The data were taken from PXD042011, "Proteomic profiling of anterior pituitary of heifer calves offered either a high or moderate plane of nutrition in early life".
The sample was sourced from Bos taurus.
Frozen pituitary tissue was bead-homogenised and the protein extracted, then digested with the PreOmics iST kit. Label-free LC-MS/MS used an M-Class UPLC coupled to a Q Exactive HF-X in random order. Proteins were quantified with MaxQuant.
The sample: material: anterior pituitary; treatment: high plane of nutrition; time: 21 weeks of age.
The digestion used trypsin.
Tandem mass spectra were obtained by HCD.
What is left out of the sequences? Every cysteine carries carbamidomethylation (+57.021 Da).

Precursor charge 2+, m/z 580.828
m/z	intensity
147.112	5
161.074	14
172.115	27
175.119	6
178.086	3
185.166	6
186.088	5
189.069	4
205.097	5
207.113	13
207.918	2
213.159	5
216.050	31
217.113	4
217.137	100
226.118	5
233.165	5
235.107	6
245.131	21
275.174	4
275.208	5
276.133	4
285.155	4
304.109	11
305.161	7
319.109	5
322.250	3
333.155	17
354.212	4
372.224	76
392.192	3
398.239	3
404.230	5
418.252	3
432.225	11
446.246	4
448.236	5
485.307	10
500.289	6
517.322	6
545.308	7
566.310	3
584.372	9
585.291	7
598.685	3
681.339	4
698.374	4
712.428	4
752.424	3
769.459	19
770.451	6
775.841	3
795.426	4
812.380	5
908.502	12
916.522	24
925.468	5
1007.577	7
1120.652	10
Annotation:
- 147.112: y1
- 185.166: int(VI-CO)
- 186.088: int(GQ)
- 205.097: int(FG)
- 213.159: int(VI)
- 217.137: a2
- 226.118: int(PGA)
- 245.131: b2
- 275.174: y3
- 285.155: int(GQV)
- 333.155: int(FGQ)
- 354.212: y4-H2O
- 372.224: y4
- 398.239: int(GQVI)
- 432.225: int(FGQV)
- 485.307: y5
- 584.372: y6
- 712.428: y7
- 752.424: y8-NH3
- 769.459: y8
- 916.522: y9
Interpretation: MIFGQVIPGAK (prob. 99%)
Modified residues: none; Calculated mass: 1159.6424 Da; Backbone bonds with an ion: 8 of 10; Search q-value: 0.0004; Precursor neutral mass: 1159.641 Da; Cleavage: one end was not made by the enzyme